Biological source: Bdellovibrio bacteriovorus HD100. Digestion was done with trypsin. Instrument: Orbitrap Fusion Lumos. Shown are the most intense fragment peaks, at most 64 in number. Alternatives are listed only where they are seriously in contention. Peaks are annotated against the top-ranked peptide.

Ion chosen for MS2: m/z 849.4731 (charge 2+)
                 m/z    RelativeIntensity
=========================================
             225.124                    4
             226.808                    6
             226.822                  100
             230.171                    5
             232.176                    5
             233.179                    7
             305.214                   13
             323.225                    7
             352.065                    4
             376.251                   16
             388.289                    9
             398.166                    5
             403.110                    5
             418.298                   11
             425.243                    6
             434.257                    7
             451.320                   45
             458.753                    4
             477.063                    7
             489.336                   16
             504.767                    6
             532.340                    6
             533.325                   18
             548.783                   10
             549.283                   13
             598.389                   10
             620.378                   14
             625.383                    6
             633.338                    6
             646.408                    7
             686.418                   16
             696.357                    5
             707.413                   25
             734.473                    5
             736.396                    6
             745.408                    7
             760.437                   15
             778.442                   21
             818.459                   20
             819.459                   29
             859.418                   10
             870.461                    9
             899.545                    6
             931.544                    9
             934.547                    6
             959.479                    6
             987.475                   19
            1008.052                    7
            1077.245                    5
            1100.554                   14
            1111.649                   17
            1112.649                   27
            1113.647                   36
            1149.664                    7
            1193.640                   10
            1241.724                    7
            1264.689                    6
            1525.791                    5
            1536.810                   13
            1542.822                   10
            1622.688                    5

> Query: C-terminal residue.
K = lysine.

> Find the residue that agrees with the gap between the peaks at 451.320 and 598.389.
Gap 147.069: phenylalanine (F), residue mass 147.068.

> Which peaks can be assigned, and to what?
- 451.320: y_1
- 598.389: y_2
- 1149.664: y_6
- 1264.689: y_7
- 434.257: b_1
- 549.283: b_2
- 696.357: b_3
- 859.418: b_4
- 987.475: b_5
- 1100.554: b_6
- 959.479: a_5
- 305.214: cleaved tag

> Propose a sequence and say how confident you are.
* (tmtpro)-EDFYQLFK(tmtpro) 0.99

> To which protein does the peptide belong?
Pyruvate, phosphate dikinase (ppdK, Q6MNT6), residues 627 to 634.

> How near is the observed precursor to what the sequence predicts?
Computed m/z 849.4734, giving -0.3 ppm error.